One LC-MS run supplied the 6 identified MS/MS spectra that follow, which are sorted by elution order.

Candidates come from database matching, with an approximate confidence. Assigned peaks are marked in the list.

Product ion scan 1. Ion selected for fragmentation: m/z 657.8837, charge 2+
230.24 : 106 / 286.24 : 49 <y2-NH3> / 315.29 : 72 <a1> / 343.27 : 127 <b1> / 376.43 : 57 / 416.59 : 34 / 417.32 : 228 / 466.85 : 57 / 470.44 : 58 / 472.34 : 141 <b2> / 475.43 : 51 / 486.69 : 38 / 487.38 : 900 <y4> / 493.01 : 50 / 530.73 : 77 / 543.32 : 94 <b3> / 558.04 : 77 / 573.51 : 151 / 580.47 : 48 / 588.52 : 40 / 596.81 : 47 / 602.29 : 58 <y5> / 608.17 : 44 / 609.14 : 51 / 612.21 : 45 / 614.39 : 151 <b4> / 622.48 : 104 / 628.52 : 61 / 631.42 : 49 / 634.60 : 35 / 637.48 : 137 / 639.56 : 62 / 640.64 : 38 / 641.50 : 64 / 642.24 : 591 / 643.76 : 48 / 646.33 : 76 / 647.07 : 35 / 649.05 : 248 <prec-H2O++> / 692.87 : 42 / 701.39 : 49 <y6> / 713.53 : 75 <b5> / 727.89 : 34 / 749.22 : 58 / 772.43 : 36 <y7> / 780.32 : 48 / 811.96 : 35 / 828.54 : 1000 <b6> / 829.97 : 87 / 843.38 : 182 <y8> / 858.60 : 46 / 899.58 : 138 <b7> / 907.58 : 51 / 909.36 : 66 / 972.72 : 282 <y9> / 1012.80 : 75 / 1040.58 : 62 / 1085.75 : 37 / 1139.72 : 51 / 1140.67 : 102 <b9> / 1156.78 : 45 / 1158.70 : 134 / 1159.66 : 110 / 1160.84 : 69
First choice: [+229.1629]-IQ[+0.9840]AAVDALQR (confidence 99%)
Precursor error: +1.7 ppm
Taxon: Paratrimastix pyriformis

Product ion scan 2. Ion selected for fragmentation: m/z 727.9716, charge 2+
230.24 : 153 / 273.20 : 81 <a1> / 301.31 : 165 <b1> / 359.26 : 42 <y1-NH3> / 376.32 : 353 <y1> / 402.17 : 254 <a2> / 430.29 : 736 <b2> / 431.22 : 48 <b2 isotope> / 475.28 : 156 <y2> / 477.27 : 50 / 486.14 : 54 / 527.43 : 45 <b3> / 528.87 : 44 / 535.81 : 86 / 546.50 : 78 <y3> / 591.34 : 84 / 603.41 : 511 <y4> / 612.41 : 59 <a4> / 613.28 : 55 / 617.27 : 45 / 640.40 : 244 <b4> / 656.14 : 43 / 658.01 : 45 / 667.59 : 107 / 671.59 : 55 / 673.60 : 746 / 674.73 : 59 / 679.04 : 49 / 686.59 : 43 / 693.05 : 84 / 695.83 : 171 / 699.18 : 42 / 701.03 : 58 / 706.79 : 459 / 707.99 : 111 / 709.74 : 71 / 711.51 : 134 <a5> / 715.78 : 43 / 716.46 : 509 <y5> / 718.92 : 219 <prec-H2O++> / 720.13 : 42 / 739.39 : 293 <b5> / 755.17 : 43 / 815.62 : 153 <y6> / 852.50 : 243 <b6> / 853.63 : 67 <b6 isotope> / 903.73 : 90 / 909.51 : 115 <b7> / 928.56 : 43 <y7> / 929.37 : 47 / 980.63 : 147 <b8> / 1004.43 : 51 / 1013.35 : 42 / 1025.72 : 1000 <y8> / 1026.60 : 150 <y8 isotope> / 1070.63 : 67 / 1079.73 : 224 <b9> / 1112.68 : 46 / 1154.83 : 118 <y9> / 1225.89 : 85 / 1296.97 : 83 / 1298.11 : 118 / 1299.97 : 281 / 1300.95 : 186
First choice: [+229.1629]-AQ[+0.9840]PLVLGAVK[+229.1629] (confidence 99%)
Precursor error: +0.9 ppm
Taxon: Paratrimastix pyriformis

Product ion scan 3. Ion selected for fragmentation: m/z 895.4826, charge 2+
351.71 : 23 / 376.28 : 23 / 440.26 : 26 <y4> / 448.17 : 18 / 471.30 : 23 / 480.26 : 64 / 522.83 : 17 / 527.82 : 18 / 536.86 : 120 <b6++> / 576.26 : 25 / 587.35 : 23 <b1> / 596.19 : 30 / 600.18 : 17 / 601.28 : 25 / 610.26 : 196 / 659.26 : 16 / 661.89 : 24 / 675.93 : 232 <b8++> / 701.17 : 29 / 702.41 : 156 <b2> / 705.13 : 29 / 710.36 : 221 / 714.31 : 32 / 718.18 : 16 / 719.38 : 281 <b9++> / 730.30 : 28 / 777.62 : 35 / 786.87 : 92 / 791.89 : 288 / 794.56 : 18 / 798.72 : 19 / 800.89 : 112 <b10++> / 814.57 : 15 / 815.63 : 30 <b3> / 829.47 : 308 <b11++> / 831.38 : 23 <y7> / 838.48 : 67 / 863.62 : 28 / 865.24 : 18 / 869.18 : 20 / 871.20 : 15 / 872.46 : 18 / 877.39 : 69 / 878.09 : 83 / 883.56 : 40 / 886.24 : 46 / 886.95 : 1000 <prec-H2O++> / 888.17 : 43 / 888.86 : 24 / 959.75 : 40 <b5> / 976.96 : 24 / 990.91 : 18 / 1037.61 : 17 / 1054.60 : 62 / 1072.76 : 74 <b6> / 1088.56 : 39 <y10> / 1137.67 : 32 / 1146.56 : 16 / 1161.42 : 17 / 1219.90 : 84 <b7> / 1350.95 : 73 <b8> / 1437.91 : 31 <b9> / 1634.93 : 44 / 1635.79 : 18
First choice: [+229.1629]-K[+229.1629]DLGSIFMSYGN (confidence 99%)
Precursor error: +1.1 ppm
Termini: one end was not made by the enzyme

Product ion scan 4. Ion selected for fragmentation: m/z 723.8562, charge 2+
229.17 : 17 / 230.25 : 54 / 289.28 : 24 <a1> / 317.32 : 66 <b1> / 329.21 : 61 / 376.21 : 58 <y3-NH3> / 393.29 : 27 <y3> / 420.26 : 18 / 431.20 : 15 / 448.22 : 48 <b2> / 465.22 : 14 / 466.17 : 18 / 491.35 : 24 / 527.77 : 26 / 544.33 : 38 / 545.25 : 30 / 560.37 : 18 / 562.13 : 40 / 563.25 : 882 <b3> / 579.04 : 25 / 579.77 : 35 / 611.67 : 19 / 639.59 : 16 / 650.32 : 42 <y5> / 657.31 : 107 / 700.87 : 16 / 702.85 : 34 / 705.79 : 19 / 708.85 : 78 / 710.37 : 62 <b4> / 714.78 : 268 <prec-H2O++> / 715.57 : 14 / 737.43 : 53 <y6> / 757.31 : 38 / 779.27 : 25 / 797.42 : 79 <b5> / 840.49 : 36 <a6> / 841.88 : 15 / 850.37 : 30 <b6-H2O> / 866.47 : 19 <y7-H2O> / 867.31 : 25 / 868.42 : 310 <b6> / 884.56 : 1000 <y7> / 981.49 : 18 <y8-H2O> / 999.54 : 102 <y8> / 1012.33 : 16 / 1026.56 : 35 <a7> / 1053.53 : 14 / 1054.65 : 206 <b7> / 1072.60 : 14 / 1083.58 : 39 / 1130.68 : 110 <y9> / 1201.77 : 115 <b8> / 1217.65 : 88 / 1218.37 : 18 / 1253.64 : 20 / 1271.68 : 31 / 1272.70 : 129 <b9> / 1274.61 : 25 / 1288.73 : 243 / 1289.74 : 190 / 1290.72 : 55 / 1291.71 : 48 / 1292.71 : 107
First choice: [+229.1629]-SMDFSAWFAR (confidence 99%)
Precursor error: +1.0 ppm
Taxon: Paratrimastix pyriformis
Termini: one end was not made by the enzyme

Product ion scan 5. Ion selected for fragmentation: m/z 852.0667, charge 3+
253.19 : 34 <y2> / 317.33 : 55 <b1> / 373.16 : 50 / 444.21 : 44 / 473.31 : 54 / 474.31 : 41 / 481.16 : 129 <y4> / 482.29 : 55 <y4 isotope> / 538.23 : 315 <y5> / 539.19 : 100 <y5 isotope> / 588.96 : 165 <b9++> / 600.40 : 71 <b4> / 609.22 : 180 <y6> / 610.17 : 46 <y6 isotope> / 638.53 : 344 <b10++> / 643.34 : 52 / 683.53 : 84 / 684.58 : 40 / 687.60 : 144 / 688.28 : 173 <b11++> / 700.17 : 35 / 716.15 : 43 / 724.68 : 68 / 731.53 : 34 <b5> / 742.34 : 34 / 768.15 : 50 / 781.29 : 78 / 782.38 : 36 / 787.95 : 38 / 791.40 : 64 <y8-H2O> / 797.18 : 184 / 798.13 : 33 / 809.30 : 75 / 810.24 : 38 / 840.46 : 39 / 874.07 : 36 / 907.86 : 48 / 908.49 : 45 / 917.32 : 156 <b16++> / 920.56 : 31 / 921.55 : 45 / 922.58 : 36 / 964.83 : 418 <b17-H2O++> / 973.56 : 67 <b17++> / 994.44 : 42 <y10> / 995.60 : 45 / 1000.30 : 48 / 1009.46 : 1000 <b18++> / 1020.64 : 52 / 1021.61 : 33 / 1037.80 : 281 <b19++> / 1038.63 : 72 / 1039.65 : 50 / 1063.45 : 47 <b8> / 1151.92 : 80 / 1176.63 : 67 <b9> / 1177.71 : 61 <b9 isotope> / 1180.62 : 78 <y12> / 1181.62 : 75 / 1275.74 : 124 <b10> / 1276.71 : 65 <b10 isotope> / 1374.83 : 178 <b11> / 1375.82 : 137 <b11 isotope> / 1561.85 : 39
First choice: [+229.1629]-SPGEMGC[+57.0215]DIVVGEGQSLAGPMSF (confidence 99%)
Precursor error: +1.2 ppm
Termini: one end was not made by the enzyme

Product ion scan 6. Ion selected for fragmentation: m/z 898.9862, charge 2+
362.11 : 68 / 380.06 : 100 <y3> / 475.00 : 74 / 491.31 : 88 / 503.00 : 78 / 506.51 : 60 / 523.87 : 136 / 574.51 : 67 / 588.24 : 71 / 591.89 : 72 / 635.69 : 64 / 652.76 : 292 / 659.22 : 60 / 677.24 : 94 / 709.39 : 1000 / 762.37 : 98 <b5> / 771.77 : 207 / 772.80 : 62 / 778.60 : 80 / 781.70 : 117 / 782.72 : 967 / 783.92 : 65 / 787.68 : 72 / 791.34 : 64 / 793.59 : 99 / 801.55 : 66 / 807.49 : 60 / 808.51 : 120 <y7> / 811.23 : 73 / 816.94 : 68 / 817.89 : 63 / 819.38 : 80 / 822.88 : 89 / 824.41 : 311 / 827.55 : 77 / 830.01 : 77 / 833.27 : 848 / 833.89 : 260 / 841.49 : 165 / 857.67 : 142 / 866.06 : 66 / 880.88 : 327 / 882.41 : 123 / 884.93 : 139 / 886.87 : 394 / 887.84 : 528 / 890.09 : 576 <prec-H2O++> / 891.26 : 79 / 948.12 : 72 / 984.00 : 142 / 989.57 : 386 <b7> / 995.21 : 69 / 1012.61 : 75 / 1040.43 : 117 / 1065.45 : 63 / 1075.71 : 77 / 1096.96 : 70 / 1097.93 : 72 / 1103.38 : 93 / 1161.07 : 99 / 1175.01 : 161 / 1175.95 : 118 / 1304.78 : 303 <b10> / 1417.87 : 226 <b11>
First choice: [+229.1629]-AGIYQQVGEELFTL (confidence 90%)
Precursor error: +1.1 ppm
Taxon: Paratrimastix pyriformis
Termini: one end was not made by the enzyme

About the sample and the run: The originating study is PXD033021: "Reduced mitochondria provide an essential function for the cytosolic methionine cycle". Taxon: Paratrimastix pyriformis. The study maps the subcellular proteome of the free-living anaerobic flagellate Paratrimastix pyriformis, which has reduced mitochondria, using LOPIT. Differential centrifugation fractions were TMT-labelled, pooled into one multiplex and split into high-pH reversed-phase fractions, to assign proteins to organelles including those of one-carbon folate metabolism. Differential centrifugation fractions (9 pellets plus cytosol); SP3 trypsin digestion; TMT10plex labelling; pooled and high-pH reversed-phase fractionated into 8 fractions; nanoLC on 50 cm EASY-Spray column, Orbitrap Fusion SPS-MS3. The sample: material: cells; tmt channels: differential centrifugation subcellular fractions (LOPIT). Digestion protease: trypsin. For these measurements the instrument was Orbitrap Fusion and fragmentation was done by CID. Fragment masses are of low resolution, good to about 0.5 m/z.